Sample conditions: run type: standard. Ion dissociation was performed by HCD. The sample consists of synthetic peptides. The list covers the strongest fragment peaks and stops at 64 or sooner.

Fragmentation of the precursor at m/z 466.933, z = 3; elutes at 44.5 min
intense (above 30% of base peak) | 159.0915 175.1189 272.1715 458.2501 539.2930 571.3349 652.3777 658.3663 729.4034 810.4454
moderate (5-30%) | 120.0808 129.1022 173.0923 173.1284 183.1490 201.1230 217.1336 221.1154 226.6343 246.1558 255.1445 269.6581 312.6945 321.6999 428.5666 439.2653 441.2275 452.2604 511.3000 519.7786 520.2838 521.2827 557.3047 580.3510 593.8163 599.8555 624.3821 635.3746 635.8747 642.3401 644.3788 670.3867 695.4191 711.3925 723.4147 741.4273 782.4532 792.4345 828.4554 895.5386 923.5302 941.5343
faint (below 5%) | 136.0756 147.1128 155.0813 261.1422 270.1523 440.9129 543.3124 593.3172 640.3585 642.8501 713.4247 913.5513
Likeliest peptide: EALRSLASLWPR (prob. 99%)
PTMs: none
Chemical formula: C63H103N19O17
Theoretical neutral mass: 1397.7779 Da
Intensity explained: 76%
Backbone bonds with an ion: 10 of 11
Stretches of unproven order: R4-S5
Ion assignments: 159.0915 is immonium W | 173.0923 is a2 | 173.1284 is internal-SL-CO | 175.1189 is y1 | 201.1230 is internal-SL | 221.1154 is y3-NH3^2+ | 226.6343 is b4-H2O^2+ | 255.1445 is y2-NH3 | 270.1523 is b5-H2O^2+ | 272.1715 is y2 | 441.2275 is y3-NH3 | 452.2604 is b4-H2O | 458.2501 is y3 | 539.2930 is b5-H2O | 543.3124 is y9^2+ | 557.3047 is b5 | 571.3349 is y4 | 599.8555 is y10^2+ | 635.3746 is y11^2+ | 635.8747 is y11^2+ M+1 | 640.3585 is y5-H2O | 652.3777 is b6-H2O | 658.3663 is y5 | 670.3867 is b6 | 711.3925 is y6-H2O | 713.4247 is a7 | 723.4147 is b7-H2O | 729.4034 is y6 | 741.4273 is b7 | 810.4454 is b8-H2O | 828.4554 is b8 | 913.5513 is a9 | 923.5302 is b9-H2O | 941.5343 is b9